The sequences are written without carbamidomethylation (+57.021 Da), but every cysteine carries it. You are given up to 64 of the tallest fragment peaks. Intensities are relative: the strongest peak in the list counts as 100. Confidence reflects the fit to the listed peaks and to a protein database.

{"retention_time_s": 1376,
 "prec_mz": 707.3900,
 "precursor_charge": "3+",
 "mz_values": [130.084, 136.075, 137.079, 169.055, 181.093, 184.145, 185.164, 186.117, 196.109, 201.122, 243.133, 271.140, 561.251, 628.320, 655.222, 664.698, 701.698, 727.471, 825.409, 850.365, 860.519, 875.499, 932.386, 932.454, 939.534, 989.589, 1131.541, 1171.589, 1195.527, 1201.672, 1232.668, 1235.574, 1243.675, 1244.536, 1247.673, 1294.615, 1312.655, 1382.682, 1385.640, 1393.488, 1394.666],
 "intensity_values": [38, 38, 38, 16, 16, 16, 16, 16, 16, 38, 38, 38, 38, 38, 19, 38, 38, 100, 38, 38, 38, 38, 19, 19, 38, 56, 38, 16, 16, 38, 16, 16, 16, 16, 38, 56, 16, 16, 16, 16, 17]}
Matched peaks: 727.471 = y6, 989.589 = y8 +YV, 1247.673 = y10 +EE, 875.499 = y15++, 243.133 = b2 +(ac)-SL, 1131.541 = b10, 1294.615 = b11 +Y, 130.084 = y1-NH3, 186.117 = y3-H2O++, 701.698 = prec-NH3+++, 136.075 = immonium Y
Putative IDs: {"(ac)-SLQSSSLKEEYVPLKEIK": 0.90}
Molecular formula: C95H158N22O32 | Error: +3.3 ppm | Cleavages seen: 6 of 17 | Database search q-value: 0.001 | Precursor neutral mass: 2119.148 Da

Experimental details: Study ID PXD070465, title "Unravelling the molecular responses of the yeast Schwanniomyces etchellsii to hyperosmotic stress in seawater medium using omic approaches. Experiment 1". Cleaved with trypsin. The mass spectrometer was TripleTOF 6600+.